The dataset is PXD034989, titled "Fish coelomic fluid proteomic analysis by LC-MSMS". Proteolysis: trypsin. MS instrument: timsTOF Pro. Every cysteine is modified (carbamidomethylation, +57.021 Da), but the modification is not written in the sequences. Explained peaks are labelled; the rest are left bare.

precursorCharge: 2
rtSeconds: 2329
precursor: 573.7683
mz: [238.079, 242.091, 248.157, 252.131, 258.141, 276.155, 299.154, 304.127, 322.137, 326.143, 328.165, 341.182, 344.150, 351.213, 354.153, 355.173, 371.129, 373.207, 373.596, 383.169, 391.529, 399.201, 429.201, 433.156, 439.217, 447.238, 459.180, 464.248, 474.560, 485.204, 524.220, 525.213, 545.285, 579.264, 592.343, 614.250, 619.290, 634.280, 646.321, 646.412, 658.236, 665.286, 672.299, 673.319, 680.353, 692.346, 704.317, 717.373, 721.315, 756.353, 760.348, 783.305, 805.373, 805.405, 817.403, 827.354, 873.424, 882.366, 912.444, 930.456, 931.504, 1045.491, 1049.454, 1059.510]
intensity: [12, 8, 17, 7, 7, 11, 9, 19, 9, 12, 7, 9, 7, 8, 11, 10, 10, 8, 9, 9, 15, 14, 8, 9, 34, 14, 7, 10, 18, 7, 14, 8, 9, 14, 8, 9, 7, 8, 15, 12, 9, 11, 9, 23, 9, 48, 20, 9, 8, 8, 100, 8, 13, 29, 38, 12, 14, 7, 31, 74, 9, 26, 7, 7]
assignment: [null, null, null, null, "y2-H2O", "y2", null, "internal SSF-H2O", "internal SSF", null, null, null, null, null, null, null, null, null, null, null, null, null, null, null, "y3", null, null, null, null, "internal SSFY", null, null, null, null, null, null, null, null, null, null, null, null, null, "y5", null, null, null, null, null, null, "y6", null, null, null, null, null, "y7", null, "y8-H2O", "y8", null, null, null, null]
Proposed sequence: SEGLSSFYEK (0.99)
Modifications: none; Formula: C51H75N11O19; Mass error: -1.8 ppm; Backbone bonds with an ion: 6 of 9; Residues the ladder does not order: S1-E2, S6-F7, E9-K10